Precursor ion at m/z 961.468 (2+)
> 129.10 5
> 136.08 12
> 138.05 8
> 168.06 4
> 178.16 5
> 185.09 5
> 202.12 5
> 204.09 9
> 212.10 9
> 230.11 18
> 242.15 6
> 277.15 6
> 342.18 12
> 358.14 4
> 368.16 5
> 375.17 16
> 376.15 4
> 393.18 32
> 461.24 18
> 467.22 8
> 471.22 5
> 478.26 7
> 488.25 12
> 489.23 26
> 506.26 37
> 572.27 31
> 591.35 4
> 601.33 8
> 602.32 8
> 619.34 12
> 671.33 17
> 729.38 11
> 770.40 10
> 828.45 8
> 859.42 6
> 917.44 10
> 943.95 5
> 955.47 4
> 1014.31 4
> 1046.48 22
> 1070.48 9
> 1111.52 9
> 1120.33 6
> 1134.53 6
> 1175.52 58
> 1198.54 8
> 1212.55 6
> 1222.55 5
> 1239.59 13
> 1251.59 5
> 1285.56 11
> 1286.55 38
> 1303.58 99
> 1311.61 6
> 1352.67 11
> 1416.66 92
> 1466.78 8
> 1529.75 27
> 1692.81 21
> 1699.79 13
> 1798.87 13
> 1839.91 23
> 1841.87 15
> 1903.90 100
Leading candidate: QTYIIQEEM(ox)VVTEHVS - very strong
Molecular formula: C83H132N20O30S
Theoretical neutral mass: 1920.9139 Da
Intensity explained: 72%
Bond coverage: 12 of 15
Source protein: Integral membrane protein 2C (ITM2C, A2VDN0)
Position in protein: 198-213
Taxon: Bos taurus
Peak labels: imm(Y) = 136.08, a2 = 202.12, b2-H2O = 212.10, b2 = 230.11, internal-IQ = 242.15, internal-YI = 277.15, y3 = 342.18, internal-TEH = 368.16, b3-H2O = 375.17, b3-NH3 = 376.15, b3 = 393.18, internal-VTEH = 467.22, y4 = 471.22, a4 = 478.26, b4-H2O = 488.25, b4-NH3 = 489.23, b4 = 506.26, y5 = 572.27, a5 = 591.35, b5-H2O = 601.33, b5-NH3 = 602.32, b5 = 619.34, y6 = 671.33, y7 = 770.40, y8 = 917.44, y9 = 1046.48, y10-CH4SO = 1111.52, y10 = 1175.52, y11-CH4SO = 1239.59, b10 = 1251.59, y11-H2O = 1285.56, y11-NH3 = 1286.55, y11 = 1303.58, y12-CH4SO = 1352.67, y12 = 1416.66, y13 = 1529.75, y14 = 1692.81, b14-H2O = 1699.79, b15-H2O = 1798.87

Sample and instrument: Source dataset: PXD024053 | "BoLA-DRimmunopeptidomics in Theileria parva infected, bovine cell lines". Taxonomy: Bos taurus. Cell lysis, BoLA-I depletion then BoLA-DR immunoaffinity capture (ILA-21), acid elution, RP-HPLC fractionation with odd/even pooling; nanoLC-MS/MS on PepMap C18, HCD top20 on Orbitrap Fusion Lumos or Q Exactive HF-X. These are peptides measured without any protease digest.